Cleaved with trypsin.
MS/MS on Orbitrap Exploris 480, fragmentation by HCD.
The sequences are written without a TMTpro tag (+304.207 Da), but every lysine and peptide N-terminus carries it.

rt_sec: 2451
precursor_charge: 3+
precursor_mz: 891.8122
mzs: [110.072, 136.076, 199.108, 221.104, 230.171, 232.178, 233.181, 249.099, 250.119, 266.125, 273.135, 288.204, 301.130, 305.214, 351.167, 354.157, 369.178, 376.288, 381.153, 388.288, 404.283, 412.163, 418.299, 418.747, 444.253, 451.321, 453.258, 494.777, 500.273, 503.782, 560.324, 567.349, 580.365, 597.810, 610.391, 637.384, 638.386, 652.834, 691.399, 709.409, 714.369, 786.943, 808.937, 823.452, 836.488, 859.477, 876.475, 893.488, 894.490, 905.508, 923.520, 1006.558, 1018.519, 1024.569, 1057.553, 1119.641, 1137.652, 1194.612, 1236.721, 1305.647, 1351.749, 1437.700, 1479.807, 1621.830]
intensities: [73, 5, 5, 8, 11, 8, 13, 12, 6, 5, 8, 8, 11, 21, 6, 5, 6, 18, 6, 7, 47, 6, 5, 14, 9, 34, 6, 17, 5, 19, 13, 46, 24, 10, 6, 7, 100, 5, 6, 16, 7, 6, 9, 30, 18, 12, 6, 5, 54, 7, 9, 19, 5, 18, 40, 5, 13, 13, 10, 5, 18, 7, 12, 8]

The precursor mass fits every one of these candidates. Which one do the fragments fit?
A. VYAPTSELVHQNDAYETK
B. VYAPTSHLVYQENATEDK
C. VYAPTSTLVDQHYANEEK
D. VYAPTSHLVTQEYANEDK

VYAPTSTLVDQHYANEEK, labeled C. Number of matched b and y ions: 8 for A, 7 for B, 21 for C and 7 for D.

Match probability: 99%
Peak labels: [(110.07, "Imm-H"), (136.08, "Imm-Y"), (199.11, "PT internal"), (266.13, "QH internal"), (273.14, "HY-CO internal"), (301.13, "HY internal"), (305.21, "intact tag"), (376.29, "a1"), (381.15, "DQH internal"), (404.28, "b1"), (451.32, "y1"), (500.27, "PTSTL internal"), (567.35, "b2"), (580.37, "y2"), (597.81, "y7++"), (610.39, "a3"), (638.39, "b3"), (652.83, "y8-H2O++"), (691.40, "y3-H2O"), (709.41, "y3"), (808.94, "b12++"), (823.45, "y4"), (836.49, "b5"), (876.48, "y5-H2O"), (894.49, "y5"), (905.51, "b6-H2O"), (923.52, "b6"), (1006.56, "b7-H2O"), (1018.52, "y15++"), (1024.57, "b7"), (1057.55, "y6"), (1119.64, "b8-H2O"), (1137.65, "b8"), (1194.61, "y7"), (1236.72, "b9"), (1305.65, "y8-NH3"), (1351.75, "b10"), (1437.70, "y9"), (1479.81, "b11")]